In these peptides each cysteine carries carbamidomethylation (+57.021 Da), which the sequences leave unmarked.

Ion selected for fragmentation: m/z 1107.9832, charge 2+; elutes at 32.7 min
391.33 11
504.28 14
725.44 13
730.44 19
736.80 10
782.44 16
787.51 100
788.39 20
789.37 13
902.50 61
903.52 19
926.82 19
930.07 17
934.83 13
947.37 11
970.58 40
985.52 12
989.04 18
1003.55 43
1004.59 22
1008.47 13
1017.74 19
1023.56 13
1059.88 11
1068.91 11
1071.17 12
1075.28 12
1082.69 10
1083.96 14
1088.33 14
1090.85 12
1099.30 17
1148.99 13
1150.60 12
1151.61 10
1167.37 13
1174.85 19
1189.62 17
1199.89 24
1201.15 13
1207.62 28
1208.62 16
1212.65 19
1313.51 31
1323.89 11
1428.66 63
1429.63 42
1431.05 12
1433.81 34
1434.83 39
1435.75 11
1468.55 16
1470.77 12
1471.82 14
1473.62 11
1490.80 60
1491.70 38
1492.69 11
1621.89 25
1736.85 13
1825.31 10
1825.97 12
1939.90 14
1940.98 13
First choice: LYAMDMGPEGFTN(deam)GPELDEK (high, 99%)
Precursor mass error: +1.0 ppm
Intensity explained: 61%
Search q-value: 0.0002
Neutral mass: 2213.952 Da
Peak labels:
* 391.33 = y3
* 504.28 = y4
* 725.44 = b6
* 730.44 = y6
* 782.44 = b7
* 787.51 = y7
* 788.39 = y7 13C
* 902.50 = y8
* 903.52 = y8 13C
* 985.52 = y9-H2O
* 1003.55 = y9
* 1004.59 = y9 13C
* 1008.47 = b9
* 1099.30 = prec-H2O 2+
* 1150.60 = y10
* 1151.61 = y10 13C
* 1189.62 = y11-H2O
* 1207.62 = y11
* 1208.62 = y11 13C
* 1212.65 = b11
* 1313.51 = b12
* 1428.66 = b13
* 1429.63 = b13 13C
* 1433.81 = y13
* 1490.80 = y14
* 1491.70 = y14 13C
* 1621.89 = y15
* 1736.85 = y16
* 1939.90 = b18
* 1940.98 = b18 13C

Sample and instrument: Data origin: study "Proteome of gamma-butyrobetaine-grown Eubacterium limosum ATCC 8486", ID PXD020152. Origin (species): Eubacterium limosum. The sample: strain: ATCC 8486; genome: CP019962.1; material: cells; treatment: gamma-butyrobetaine as growth substrate; dose: 50 mM; medium: defined anaerobic low salt medium. Proteins were subjected to digestion with trypsin. These spectra were measured on Orbitrap Fusion. Fragment masses are of low resolution, good to about 0.5 m/z.